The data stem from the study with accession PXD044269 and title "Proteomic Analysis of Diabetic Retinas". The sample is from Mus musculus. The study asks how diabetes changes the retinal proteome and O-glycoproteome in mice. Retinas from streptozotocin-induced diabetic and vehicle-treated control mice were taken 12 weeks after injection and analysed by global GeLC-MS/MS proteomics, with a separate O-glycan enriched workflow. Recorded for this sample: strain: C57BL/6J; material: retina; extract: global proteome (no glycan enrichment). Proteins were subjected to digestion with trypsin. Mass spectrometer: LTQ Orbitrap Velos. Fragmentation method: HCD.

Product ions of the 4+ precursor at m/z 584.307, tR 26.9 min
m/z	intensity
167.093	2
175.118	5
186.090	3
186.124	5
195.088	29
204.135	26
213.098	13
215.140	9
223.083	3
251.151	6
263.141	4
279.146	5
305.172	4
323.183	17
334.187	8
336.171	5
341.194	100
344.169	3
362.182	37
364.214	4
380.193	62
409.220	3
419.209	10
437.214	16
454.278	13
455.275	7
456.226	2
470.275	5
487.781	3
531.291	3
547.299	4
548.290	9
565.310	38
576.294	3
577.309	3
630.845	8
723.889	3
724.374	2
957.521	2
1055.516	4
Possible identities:
1. EYRKPVDWGAASPAIQSFRR (confidence 0.90)
Elemental formula: C105H160N32O29
Monoisotopic mass: 2333.2029 Da
Matched intensity: 16%
Bond coverage: 7 of 19
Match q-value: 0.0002
Protein match: Gamma-crystallin S (Crygs, O35486)
Protein positions: 156-175
Neutral mass: 2333.199 Da
Order not fixed by the main ion series: E1-K4, P5-D7, G9-A11, P13-Q16, S17-R19
Annotation: 175.118: y1; 487.781: y8²⁺; 531.291: y9²⁺; 547.299: y4-H2O; 548.290: y4-NH3; 565.310: y4; 577.309: b4; 630.845: y12²⁺; 723.889: y13²⁺; 957.521: y8-NH3